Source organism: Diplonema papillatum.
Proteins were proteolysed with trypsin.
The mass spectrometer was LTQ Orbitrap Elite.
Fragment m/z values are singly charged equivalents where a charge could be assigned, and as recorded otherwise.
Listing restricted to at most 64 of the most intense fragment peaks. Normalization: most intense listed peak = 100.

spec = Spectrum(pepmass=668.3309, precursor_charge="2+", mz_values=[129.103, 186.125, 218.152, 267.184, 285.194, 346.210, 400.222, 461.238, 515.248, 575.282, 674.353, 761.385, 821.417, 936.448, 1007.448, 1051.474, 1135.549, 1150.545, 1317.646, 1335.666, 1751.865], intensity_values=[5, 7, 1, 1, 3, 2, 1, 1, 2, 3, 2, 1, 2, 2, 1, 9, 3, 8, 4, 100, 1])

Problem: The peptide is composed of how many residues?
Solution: It contains 13 residues.

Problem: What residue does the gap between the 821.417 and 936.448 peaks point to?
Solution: The gap amounts to 115.031; the matching residue is aspartate (D) at residue mass 115.027.

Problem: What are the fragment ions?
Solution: y2 (218.152); y4 (346.210); y5 (461.238); y6 (575.282); y7 (674.353); y8 (821.417); y9 (936.448); y10 (1051.474); y11 (1150.545); b2 (186.125); b3 (285.194); b4 (400.222); b5 (515.248); b7 (761.385); y1-H2O (129.103); b3-H2O (267.184); precursor (1335.666)

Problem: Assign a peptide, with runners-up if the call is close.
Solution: GKVDDFVNN(deam)GAAK
Certainty: 98%

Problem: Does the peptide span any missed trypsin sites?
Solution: 1 found, after K2.

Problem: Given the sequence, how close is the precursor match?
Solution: The computed m/z is 668.3306; the error is therefore +0.5 ppm.

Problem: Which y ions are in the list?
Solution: y2, y4, y5, y6, y7, y8, y9, y10 and y11.